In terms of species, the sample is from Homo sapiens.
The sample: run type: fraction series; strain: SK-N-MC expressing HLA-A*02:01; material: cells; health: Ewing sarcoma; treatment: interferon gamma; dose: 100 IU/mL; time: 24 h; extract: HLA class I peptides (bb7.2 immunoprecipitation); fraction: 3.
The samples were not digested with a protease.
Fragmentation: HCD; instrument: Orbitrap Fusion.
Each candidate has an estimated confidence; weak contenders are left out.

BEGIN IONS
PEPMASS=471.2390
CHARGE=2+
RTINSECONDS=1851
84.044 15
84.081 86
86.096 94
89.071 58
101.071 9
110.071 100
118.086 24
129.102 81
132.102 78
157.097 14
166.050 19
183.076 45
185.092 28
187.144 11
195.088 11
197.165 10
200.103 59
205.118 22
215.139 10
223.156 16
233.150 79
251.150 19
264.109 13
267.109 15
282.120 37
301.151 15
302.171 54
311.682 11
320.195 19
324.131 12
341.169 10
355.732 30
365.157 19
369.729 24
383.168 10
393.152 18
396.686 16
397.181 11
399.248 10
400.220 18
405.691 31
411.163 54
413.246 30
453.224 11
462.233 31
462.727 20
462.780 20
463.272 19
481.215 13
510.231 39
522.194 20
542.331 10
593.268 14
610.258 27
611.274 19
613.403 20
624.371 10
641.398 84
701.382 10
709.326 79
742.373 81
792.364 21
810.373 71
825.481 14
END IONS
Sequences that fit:
#1 AQSGHEVTL 0.99
Modifications: none
Intensity explained: 52%
Bonds covered: 5 of 8
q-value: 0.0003
Source protein: Epidermal growth factor receptor substrate 15-like 1 (EPS15L1, Q9UBC2)
Taxon: Homo sapiens
Observed mass: 940.463 Da
Peak assignments:
110.07,immonium H
86.10,immonium L/I
742.37,y7
709.33,b7
233.15,y2
132.10,y1
810.37,b8
200.10,b2
411.16,SGHE internal
183.08,b2-NH3
282.12,SGH internal
462.23,prec-H2O^2
405.69,b8^2
610.26,b6
792.36,b8-H2O
462.73,prec-NH3^2
396.69,b8-H2O^2
84.04,immonium E-H2O
267.11,HE internal
264.11,SGH-H2O internal
481.22,b5
324.13,GHE internal
397.18,b8-NH3^2
195.09,GH internal
215.14,y2-H2O
101.07,immonium Q
Likely interfering peptide: KIKGDVPSV/2 at m/z 471.79, with y1 118.09, y2 205.12, y3 302.17, b5 542.33, b6 641.40, y7 701.38, b8 825.48